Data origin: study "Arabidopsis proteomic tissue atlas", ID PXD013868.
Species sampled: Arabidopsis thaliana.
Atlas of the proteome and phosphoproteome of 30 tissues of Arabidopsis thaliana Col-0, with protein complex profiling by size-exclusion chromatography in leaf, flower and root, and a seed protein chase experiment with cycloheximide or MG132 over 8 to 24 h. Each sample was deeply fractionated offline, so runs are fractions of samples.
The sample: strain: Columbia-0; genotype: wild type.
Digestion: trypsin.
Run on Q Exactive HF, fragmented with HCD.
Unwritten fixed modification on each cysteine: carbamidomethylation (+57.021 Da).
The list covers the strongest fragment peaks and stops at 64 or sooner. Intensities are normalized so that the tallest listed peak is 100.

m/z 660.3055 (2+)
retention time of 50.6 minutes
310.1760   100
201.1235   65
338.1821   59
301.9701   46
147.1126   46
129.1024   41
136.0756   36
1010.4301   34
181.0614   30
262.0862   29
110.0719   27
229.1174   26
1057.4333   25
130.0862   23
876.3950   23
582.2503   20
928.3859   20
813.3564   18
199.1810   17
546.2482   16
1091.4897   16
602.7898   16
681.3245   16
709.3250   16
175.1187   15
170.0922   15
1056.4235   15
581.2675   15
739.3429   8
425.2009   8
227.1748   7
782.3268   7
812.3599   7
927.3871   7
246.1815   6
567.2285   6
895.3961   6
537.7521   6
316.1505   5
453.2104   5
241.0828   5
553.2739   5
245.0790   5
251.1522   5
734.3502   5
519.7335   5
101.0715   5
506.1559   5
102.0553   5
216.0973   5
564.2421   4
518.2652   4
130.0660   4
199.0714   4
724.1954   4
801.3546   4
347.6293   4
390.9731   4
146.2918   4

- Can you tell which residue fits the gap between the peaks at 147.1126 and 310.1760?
  The observed gap, 163.0634, agrees with the residue mass of tyrosine (Y), 163.0633.

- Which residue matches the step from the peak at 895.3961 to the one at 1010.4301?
  Peak-to-peak difference 115.0340; matches aspartate (D), residue mass 115.0269.

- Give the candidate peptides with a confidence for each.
  DLSQHQWDYK
Certainty: confident

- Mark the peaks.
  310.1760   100 y2
201.1235   65 a2
338.1821   59 unassigned
301.9701   46 unassigned
147.1126   46 y1
129.1024   41 y1-H2O
136.0756   36 Imm-Y
1010.4301   34 b8
181.0614   30 unassigned
262.0862   29 unassigned
110.0719   27 Imm-H
229.1174   26 b2
1057.4333   25 unassigned
130.0862   23 y1-NH3
876.3950   23 y6
582.2503   20 unassigned
928.3859   20 unassigned
813.3564   18 unassigned
199.1810   17 unassigned
546.2482   16 y8^2
1091.4897   16 y8
602.7898   16 y9^2
681.3245   16 unassigned
709.3250   16 b6
175.1187   15 unassigned
170.0922   15 unassigned
1056.4235   15 unassigned
581.2675   15 b5
739.3429   8 y5
425.2009   8 y3
227.1748   7 unassigned
782.3268   7 unassigned
812.3599   7 unassigned
927.3871   7 unassigned
246.1815   6 unassigned
567.2285   6 internal HQWD
895.3961   6 b7
537.7521   6 unassigned
316.1505   5 b3
453.2104   5 unassigned
241.0828   5 unassigned
553.2739   5 a5
245.0790   5 unassigned
251.1522   5 unassigned
734.3502   5 unassigned
519.7335   5 unassigned
101.0715   5 Imm-Q
506.1559   5 unassigned
102.0553   5 unassigned
216.0973   5 internal SQ
564.2421   4 b5-NH3
518.2652   4 unassigned
130.0660   4 unassigned
199.0714   4 unassigned
724.1954   4 unassigned
801.3546   4 unassigned
347.6293   4 unassigned
390.9731   4 unassigned
146.2918   4 unassigned

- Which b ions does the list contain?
  b2, b3, b5, b6, b7 and b8.

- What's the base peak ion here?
  The peak at m/z 310.1760 is assigned to y2, which represents the last 2 residues (YK), charge 1+.

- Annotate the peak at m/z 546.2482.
  The peak at m/z 546.2482 is assigned to y8^2, which represents the last 8 residues (SQHQWDYK), charge 2+.

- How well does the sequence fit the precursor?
  Error in ppm: +1.7 (calculated m/z 660.3044).